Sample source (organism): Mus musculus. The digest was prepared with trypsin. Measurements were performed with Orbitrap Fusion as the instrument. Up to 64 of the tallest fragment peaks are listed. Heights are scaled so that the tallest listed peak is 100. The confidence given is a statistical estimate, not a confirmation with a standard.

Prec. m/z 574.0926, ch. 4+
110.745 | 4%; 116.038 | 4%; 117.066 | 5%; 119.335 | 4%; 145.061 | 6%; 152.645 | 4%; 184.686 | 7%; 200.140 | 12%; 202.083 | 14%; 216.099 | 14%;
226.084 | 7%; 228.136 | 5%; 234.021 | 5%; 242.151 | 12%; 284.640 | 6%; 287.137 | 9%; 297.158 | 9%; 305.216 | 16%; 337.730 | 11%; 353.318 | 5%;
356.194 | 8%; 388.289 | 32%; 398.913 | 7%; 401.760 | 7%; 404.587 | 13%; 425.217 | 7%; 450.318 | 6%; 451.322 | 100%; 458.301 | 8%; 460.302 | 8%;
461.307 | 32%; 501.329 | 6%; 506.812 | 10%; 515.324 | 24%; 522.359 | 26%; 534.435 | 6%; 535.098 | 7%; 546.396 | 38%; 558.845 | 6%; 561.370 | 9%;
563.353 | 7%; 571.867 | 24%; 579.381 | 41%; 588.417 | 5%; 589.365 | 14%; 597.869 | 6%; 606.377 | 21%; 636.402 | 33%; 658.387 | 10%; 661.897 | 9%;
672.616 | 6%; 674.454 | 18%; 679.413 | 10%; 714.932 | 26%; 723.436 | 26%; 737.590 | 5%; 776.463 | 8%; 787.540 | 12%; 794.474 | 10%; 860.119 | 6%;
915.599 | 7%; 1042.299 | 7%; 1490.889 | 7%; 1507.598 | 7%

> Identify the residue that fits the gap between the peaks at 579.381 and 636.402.
The spacing comes out at 57.021. That corresponds to glycine (G), residue mass 57.021.

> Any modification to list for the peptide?
Yes. Modification(s): a TMTpro tag on K2 and a TMTpro tag on K17.

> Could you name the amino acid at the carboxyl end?
That is lysine (K).

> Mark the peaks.
y1 +K(tmtpro) at 451.322 | y2 +A at 522.359 | y3 +G at 579.381 | y4 +G at 636.402 | y5 +S at 723.436 | y6 +A at 794.474 | b2 +IK(tmtpro) at 546.396 | b3 +Q at 674.454 | b3^2 at 337.730 | b4 +L at 787.540 | b5 +Q at 915.599 | b5^2 at 458.301 | b6^2 +N at 515.324 | b7^2 +I at 571.867 | b9^2 +SQ at 679.413 | b10^2 +A at 714.932 | y3-18 at 561.370 | y6-18 at 776.463 | b6-17^2 at 506.812 | b7-17^2 at 563.353 | b8-18^2 at 606.377 | internal SG-28 at 117.066 | internal SG at 145.061 | internal NI-28 at 200.140 | internal SGG at 202.083 | internal SQ at 216.099 | internal NI at 228.136 | internal QL at 242.151 | internal SQA at 287.137 | internal LQN at 356.194 | whole tag at 305.216

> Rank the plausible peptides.
1. IK(tmtpro)QLQNISQAAASGGAK(tmtpro) 99%

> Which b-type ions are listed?
b2, b3, b4, b5, b6, b7, b9 and b10.